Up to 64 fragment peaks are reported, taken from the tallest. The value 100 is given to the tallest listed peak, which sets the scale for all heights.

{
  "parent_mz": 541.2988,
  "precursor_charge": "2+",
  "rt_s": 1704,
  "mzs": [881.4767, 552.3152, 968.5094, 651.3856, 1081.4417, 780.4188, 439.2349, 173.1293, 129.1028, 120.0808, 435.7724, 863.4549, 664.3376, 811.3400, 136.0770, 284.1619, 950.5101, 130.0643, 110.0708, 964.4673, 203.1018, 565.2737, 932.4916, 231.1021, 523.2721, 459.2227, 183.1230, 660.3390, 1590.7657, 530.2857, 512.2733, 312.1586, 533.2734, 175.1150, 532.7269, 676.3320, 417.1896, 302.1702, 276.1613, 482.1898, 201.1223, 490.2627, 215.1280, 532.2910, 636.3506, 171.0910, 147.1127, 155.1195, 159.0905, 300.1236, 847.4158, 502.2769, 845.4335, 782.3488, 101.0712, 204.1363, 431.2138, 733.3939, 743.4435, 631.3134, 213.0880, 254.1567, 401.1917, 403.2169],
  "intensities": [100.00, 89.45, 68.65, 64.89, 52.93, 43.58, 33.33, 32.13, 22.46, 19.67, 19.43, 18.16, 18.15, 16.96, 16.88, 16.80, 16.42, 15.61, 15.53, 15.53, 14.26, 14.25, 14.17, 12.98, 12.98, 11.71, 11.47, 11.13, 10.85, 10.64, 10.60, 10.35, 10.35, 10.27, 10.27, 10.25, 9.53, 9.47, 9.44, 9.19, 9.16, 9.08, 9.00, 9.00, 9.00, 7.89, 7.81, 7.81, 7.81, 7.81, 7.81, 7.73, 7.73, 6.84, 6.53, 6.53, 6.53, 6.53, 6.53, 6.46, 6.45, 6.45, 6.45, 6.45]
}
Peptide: ISTEVIYTR, very high, 99%
Chemical formula: C48H80N12O16
Calculated monoisotopic mass: 1080.5815 Da
Matched intensity: 52%
Cleavages seen: 7 of 8
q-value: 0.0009
Taxon: Ornithodoros moubata
Precursor neutral mass: 1080.583 Da
Residues the ladder does not order: T8-R9
Marked peaks:
m/z 136.0770: imm Y
m/z 173.1293: a2
m/z 201.1223: b2
m/z 276.1613: y2
m/z 284.1619: b3-18
m/z 302.1702: b3
m/z 403.2169: a4
m/z 431.2138: b4
m/z 439.2349: y3
m/z 512.2733: b5-18
m/z 530.2857: b5
m/z 532.2910: p-18^2
m/z 552.3152: y4
m/z 651.3856: y5
m/z 780.4188: y6
m/z 863.4549: y7-18
m/z 881.4767: y7
m/z 950.5101: y8-18
m/z 968.5094: y8

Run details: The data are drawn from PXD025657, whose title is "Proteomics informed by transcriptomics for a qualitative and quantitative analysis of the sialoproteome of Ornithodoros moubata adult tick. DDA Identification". The sample was prepared from Ornithodoros moubata. Sample conditions: material: saliva; time: adult. Enzyme used for proteolysis: trypsin. Measured on TripleTOF 6600.